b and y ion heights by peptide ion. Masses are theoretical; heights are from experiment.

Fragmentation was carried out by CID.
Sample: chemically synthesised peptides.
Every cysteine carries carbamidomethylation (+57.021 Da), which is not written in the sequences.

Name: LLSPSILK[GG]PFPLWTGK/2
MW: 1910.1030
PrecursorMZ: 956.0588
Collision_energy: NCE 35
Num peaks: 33
305.182 60 y3
314.207 10 b3
411.260 40 b4
491.261 110 y4
498.292 80 b5
594.332 70 y9^2
604.345 10 y5
611.376 90 b6
650.874 50 y10^2
654.390 90 b11^2
701.398 290 y6
707.416 80 y11^2
724.460 80 b7
750.932 50 y12^2
799.459 959 y13^2
842.975 989 y14^2
848.466 40 y7
854.495 10 b14^2
883.006 10 b15^2
899.517 150 y15^2
945.519 999 y8
966.598 240 b8
1063.651 20 b9
1187.657 470 y9
1210.719 100 b10
1300.741 390 y10
1413.825 50 y11
1420.856 80 b12
1500.857 30 y12
1597.910 40 y13
1606.936 70 b13
1684.942 20 y14
1707.983 30 b14

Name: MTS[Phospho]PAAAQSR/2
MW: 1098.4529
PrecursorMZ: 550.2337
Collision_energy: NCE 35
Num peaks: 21
175.119 50 y1
233.095 230 b2
262.151 80 y2
302.164 20 y6^2
350.690 120 y7^2
390.210 200 y3
400.094 390 b3
434.190 130 y8^2
461.247 689 y4
484.714 250 y9^2
497.147 40 b4
532.284 769 y5
568.184 80 b5
603.321 80 y6
639.221 100 b6
700.374 999 y7
710.258 30 b7
838.316 20 b8
867.372 260 y8
925.349 10 b9
968.420 50 y9

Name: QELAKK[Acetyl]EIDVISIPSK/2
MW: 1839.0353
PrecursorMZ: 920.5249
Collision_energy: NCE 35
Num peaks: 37
331.198 999 y3
371.193 60 b3
442.230 70 b4
444.282 90 y4
486.292 30 y9^2
531.314 290 y5
549.295 40 b9^2
570.325 70 b5
598.830 110 b10^2
635.866 30 y11^2
644.398 210 y6
655.372 50 b11^2
698.888 70 b12^2
699.914 150 y12^2
735.432 110 y13^2
740.430 80 b6
743.466 480 y7
755.430 90 b13^2
791.974 350 y14^2
803.956 50 b14^2
847.472 90 b15^2
856.496 380 y15^2
858.493 280 y8
869.473 110 b7
971.577 180 y9
982.557 90 b8
1097.584 230 b9
1100.620 370 y10
1196.652 110 b10
1270.725 639 y11
1309.736 230 b11
1396.768 60 b12
1398.820 150 y12
1469.857 90 y13
1509.852 549 b13
1582.941 10 y14
1693.937 20 b15

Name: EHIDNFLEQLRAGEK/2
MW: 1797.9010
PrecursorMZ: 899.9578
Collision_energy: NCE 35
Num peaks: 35
267.109 95 b2
333.177 16 y3
380.193 159 b3
404.214 159 y4
495.220 190 b4
499.733 16 b8^2
560.315 380 y5
563.762 63 b9^2
595.830 16 y10^2
609.263 95 b5
652.852 174 y11^2
673.399 301 y6
698.354 79 b11^2
710.365 270 y12^2
733.873 32 b12^2
756.331 174 b6
762.384 95 b13^2
766.907 650 y13^2
801.458 523 y7
826.905 999 b14^2
835.436 840 y14^2
869.415 650 b7
930.500 460 y8
998.458 285 b8
1043.584 380 y9
1126.516 159 b9
1190.653 190 y10
1239.600 206 b10
1304.696 809 y11
1395.702 111 b11
1419.723 333 y12
1466.739 48 b12
1523.760 32 b13
1532.807 174 y13
1652.803 32 b14

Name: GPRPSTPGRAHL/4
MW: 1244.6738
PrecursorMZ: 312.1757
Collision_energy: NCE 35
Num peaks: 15
132.102 40 y1
156.095 20 b3^2
217.463 80 y6^3
248.137 40 b5^2
269.161 100 y2
277.164 40 y5^2
298.661 180 b6^2
325.690 999 y6^2
364.540 440 y10^3
372.200 140 b11^3
376.214 100 y7^2
396.891 240 y11^3
419.730 60 y8^2
468.257 40 y9^2
495.267 40 b5

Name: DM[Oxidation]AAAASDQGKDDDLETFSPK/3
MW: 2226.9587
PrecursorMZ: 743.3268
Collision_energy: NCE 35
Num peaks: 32
244.166 20 y2
263.070 90 b2
331.198 40 y3
334.107 110 b3
405.144 90 b4
476.181 80 b5
478.266 20 y4
547.218 60 b6
579.314 90 y5
589.243 40 b12^2
634.250 50 b7
646.757 40 b13^2
647.812 40 y11^2
676.322 40 y12^2
704.270 100 b14^2
708.356 220 y6
760.812 40 b15^2
797.865 70 y14^2
821.440 60 y7
825.333 50 b16^2
841.381 230 y15^2
875.857 50 b17^2
877.336 519 b9
912.418 799 y17^2
936.467 40 y8
947.937 559 y18^2
949.391 180 b18^2
983.455 999 y19^2
992.907 70 b19^2
1041.434 20 b20^2
1051.494 30 y9
1166.521 20 y10

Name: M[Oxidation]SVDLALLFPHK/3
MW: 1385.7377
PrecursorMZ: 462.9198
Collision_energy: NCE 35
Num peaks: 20
235.075 143 b2
264.650 95 y4^2
284.172 48 y2
321.192 143 y5^2
334.143 48 b3
377.734 428 y6^2
381.224 285 y3
413.253 238 y7^2
449.170 95 b4
469.795 190 y8^2
527.308 999 y9^2
528.293 666 y4
562.254 48 b5
576.842 951 y10^2
620.823 666 b11^2
633.291 143 b6
641.377 380 y5
746.375 143 b7
754.461 143 y6
859.459 95 b8

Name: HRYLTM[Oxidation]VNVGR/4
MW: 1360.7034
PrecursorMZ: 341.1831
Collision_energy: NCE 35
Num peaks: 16
166.108 20 y3^2
175.119 40 y1
223.130 30 y4^2
224.459 20 b5^3
232.140 440 y2
273.471 170 b6^3
285.661 10 b4^2
306.494 40 b7^3
331.209 400 y3
344.508 100 b8^3
377.531 160 b9^3
409.703 999 b6^2
445.252 180 y4
453.247 20 y8^2
459.237 350 b7^2
516.258 589 b8^2

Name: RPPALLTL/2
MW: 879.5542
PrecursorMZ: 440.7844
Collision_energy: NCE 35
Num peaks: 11
132.102 63 y1
233.150 491 y2
254.161 32 b2
324.713 32 b6^2
346.234 95 y3
375.237 999 b7^2
422.251 32 b4
535.335 127 b5
627.408 32 y6
648.419 698 b6
749.467 428 b7

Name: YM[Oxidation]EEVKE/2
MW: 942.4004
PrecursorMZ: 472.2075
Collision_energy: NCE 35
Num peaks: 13
148.060 110 y1
276.155 300 y2
311.106 270 b2
375.224 290 y3
390.676 70 y6^2
398.681 40 b6^2
440.149 559 b3
504.266 110 y4
569.191 260 b4
633.309 999 y5
668.260 430 b5
780.344 140 y6
796.355 150 b6